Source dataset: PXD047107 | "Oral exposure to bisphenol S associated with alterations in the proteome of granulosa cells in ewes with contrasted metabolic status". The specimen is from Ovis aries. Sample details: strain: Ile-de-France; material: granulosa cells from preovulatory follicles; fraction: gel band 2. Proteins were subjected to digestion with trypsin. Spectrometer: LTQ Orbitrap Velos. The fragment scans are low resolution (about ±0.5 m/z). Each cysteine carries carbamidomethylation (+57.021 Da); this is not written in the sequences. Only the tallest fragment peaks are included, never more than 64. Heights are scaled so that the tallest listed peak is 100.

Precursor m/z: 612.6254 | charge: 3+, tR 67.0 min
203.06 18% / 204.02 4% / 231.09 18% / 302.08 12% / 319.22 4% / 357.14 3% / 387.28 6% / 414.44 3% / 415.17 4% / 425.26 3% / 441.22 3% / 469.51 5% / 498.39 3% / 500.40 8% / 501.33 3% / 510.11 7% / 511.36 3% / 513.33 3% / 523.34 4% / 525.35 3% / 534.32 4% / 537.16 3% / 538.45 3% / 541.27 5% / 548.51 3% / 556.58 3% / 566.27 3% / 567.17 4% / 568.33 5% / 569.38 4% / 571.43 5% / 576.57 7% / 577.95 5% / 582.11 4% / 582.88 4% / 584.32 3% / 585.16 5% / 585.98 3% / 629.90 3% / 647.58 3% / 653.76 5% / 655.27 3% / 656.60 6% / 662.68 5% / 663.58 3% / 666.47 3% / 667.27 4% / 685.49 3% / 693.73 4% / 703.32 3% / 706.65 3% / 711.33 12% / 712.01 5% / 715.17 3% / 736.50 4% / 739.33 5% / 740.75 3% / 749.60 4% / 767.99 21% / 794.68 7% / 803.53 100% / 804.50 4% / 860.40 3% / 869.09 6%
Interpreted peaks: 703.32 y6, 767.99 y13^2, 803.53 y14^2 +A, 231.09 b2 +VM, 302.08 b3 +A, 415.17 b4 +I, 203.06 a2, 711.33 y12^2 or b6-H2O
Proposed sequence: VMAIYEGFTVQNEANK with a sodium ion in place of a proton (+21.982 Da) (unlocalised) 40%
Neutral mass: 1834.854 Da